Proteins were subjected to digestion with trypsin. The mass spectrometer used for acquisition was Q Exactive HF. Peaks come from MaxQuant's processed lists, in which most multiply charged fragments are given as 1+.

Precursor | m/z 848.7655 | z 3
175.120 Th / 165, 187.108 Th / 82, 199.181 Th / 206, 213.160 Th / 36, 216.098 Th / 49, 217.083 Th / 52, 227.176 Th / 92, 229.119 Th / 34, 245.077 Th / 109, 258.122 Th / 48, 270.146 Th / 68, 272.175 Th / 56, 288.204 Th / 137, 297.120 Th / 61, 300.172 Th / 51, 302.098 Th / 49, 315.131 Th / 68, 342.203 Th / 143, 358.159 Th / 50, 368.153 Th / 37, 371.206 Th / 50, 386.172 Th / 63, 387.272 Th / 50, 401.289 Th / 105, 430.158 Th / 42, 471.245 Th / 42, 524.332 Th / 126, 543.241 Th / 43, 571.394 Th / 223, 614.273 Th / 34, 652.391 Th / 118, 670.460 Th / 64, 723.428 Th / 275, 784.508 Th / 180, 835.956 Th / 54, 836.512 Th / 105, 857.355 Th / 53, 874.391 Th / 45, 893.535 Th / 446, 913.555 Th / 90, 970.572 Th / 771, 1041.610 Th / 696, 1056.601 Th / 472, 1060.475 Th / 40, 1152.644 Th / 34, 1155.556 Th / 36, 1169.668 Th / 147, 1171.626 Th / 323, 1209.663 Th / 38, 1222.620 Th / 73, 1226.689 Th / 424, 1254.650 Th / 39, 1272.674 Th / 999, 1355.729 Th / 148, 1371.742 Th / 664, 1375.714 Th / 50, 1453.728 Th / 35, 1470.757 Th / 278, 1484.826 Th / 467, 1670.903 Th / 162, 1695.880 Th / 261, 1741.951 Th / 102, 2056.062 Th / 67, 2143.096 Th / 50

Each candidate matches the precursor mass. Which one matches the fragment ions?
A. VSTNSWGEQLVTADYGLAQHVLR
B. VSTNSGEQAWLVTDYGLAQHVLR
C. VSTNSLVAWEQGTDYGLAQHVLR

The answer is VSTNSGEQAWLVTDYGLAQHVLR, option B.

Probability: 0.99
Fragment assignments: y1 175.120 | y2 288.204 | y3 387.272 | y4 524.332 | y5 652.391 | y6 723.428 | y7 836.512 | y8 893.535 | y9 1056.601 | y10 1171.626 | y11 1272.674 | y12 1371.742 | y13 1484.826 | y14 1670.903 | y14++ 835.956 | y15 1741.951 | y18 2056.062 | y19 2143.096 | b2 187.108 | b9 874.391 | b10 1060.475 | b3-H2O 270.146 | b11-H2O 1155.556 | internal-LV 213.160 | internal-TN 216.098 | internal-TD 217.083 | internal-AW 258.122 | internal-WL-CO 272.175 | internal-GEQ-H2O 297.120 | internal-WL 300.172 | internal-GEQ 315.131 | internal-AWL 371.206